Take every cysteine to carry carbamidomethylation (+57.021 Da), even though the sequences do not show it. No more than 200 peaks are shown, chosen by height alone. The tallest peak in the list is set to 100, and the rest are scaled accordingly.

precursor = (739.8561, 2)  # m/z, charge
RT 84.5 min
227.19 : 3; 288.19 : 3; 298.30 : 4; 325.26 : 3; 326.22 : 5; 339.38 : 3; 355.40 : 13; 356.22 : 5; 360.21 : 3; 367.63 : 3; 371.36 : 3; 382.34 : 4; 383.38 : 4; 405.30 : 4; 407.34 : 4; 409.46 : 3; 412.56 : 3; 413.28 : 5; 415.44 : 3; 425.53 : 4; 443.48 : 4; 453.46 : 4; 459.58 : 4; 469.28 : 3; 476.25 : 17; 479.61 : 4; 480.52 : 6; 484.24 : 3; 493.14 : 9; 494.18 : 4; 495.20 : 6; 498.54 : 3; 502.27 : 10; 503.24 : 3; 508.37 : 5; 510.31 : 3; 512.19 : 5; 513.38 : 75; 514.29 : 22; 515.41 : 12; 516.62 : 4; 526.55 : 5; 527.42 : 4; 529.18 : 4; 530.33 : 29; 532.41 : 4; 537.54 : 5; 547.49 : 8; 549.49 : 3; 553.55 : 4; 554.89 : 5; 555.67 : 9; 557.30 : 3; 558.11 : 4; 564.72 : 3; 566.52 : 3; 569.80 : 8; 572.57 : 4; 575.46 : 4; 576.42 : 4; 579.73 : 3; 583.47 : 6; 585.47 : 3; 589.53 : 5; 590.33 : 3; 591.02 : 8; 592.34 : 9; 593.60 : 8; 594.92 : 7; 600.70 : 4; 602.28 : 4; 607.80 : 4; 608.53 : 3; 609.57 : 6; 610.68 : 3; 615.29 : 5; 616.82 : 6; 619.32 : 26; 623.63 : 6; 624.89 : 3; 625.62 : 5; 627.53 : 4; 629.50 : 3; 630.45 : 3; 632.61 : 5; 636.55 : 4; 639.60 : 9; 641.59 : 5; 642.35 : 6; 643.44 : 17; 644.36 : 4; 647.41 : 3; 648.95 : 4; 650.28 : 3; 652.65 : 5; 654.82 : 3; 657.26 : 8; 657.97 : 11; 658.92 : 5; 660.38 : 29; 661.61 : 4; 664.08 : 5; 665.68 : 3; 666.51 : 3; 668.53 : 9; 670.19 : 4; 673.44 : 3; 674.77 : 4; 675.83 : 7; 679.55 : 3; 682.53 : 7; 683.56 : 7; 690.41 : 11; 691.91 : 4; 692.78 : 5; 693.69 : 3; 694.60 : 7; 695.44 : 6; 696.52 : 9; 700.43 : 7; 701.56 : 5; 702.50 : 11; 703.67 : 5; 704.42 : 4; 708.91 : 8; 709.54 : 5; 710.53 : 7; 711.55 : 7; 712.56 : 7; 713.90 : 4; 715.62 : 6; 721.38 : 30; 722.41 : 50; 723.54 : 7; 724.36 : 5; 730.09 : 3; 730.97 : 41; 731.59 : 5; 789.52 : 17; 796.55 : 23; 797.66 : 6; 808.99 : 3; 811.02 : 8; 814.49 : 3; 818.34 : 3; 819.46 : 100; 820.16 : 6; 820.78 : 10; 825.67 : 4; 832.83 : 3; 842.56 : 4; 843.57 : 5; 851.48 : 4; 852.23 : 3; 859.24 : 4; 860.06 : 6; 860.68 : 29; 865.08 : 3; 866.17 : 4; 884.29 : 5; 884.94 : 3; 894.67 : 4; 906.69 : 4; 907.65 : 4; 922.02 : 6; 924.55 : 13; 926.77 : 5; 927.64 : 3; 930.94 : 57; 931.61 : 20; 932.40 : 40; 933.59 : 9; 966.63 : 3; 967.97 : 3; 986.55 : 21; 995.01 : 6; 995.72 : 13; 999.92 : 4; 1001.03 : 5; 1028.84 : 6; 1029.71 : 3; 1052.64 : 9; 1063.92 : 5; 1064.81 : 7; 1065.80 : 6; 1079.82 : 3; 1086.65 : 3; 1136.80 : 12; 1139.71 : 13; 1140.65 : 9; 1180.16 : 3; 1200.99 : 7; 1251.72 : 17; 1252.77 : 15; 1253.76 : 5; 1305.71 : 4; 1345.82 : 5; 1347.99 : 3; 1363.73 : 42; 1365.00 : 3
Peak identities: 476.25: y4, 722.41: y6 +MD, 819.46: y7 +P, 932.40: y8 +I, 1251.72: y11 +DGF, 660.38: b6, 325.26: b3-H2O, 326.22: b3-NH3, 530.33: b5-NH3, 642.35: b6-H2O, 643.44: b6-NH3, 986.55: b9-NH3, 730.97: precursor-H2O++, 644.36: b6-NH3 isotope, 723.54: y6 isotope, 933.59: y8 isotope, 1252.77: y11 isotope
Rank 1: QVDGFIPMDMAVR
Chance of being right: 99%
PTMs: none
Matched intensity: 25%
Protein: Lipoprotein (MXAN_2903, Q1D8A9)
Position in protein: 302-314
Observed mass: 1477.698 Da
Order not fixed by the main ion series: Q1-V2, D3-F5, M8-D9, M10-R13

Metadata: organism=Myxococcus xanthus DK 1622. Proteomics of Myxococcus xanthus colony boundaries formed between wild-type DK1622 and the incompatible immunity mutant ΔMXAN_0049 on agar plates. Cells from the boundary zone are compared with cells from non-boundary interaction zones (DK1622 against DK1622 and ΔMXAN_0049 against ΔMXAN_0049), with three biological replicates each. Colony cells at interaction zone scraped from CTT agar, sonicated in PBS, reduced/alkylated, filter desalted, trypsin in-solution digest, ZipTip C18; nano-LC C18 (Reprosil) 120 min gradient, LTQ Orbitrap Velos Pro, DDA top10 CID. The sample: strain: DK1622; material: colony cells from interaction zone; medium: CTT agar (1.5%); pairing: wild type with wild type (non-boundary); genotype: wild type. Proteolysis was carried out with trypsin. Recorded with CID fragmentation (instrument: LTQ Orbitrap Velos). MS2 resolution: low (0.5 m/z tolerance).